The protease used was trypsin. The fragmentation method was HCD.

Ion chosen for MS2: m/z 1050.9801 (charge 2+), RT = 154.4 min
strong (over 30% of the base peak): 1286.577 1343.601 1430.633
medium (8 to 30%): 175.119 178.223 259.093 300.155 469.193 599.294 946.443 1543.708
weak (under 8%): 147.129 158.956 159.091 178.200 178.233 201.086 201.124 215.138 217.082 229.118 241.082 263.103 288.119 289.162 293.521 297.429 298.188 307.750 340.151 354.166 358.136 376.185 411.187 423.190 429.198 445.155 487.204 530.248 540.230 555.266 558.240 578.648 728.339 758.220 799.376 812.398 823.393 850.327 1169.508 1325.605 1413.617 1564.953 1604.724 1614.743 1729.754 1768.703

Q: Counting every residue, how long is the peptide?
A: A total of 18 residues.

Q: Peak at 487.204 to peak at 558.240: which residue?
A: The difference is 71.036, which corresponds to alanine (A), residue mass 71.037.

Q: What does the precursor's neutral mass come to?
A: 2099.946 Da, calculated as (m/z − 1.00728) × 2.

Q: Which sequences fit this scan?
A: EELN[Deamidated]AISGPNEFAEFYNR (firm)

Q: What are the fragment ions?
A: y1 175.119, y2 289.162, y4 599.294, y5 728.339, y6 799.376, y7 946.443, y10 1286.577, y11 1343.601, y12 1430.633, y13 1543.708, y14 1614.743, b2 259.093, b4 487.204, b5 558.240, y12-NH3 1413.617, b2-H2O 241.082, b3-H2O 354.166, b4-H2O 469.193, b5-H2O 540.230, a5 530.248, AE internal 201.086, IS internal 201.124, LN[Deamidated] internal 229.118, LN[Deamidated]A internal 300.155, ELN[Deamidated]A internal 429.198

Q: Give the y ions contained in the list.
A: y1, y2, y4, y5, y6, y7, y10, y11, y12, y13 and y14.